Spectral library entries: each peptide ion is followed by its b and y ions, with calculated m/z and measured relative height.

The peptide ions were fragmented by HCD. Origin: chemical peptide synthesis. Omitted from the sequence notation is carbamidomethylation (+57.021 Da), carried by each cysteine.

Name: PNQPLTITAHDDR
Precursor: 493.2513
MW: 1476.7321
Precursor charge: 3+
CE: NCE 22
mass/charge	Relative	assignment
175.119	0.09	y1
212.103	0.31	b2
271.620	0.07	y4^2
290.146	0.14	y2
307.138	0.06	y5^2
340.162	0.36	b3
357.662	0.15	y6^2
405.173	0.05	y3
414.204	0.08	y7^2
437.214	0.04	b4
464.728	0.18	y8^2
521.270	0.06	y9^2
537.291	0.05	b10^2
542.232	0.15	y4
569.796	1.00	y10^2
594.804	0.14	b11^2
633.826	0.44	y11^2
651.346	0.10	b6
652.318	0.09	b12^2
690.847	0.33	y12^2
714.317	0.14	y6
764.430	0.04	b7
827.401	0.05	y7
928.448	0.04	y8
1138.585	0.04	y10

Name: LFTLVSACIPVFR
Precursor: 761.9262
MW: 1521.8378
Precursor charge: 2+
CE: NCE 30
mass/charge	Relative	assignment
175.119	0.05	y1
261.160	0.16	b2
322.187	0.03	y2
362.207	0.26	b3
421.256	0.01	y3
475.292	0.07	b4
518.309	0.29	y4
524.784	0.01	y9^2
574.360	0.03	b5
581.326	0.01	y10^2
631.393	0.08	y5
661.392	0.01	b6
791.423	0.23	y6
862.460	0.26	y7
892.460	0.01	b8
949.492	1.00	y8
1048.561	0.47	y9
1161.645	0.13	y10
1262.693	0.15	y11
1409.761	0.01	y12

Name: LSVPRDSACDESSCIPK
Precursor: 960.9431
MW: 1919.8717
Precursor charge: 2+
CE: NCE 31
mass/charge	Relative	assignment
147.113	0.15	y1
201.123	0.05	b2
244.166	1.00	y2
357.250	0.06	y3
551.253	0.04	b10^2
553.346	0.02	b5
604.312	0.03	y5
615.775	0.06	b11^2
659.291	0.04	b12^2
668.373	0.04	b6
691.344	0.03	y6
811.351	0.02	y14^2
820.387	0.04	y7
826.442	0.04	b8
986.472	0.04	b9
1101.499	0.14	b10
1230.542	0.09	b11
1317.574	0.05	b12
1404.606	0.10	b13
1564.637	0.15	b14
1677.721	0.20	b15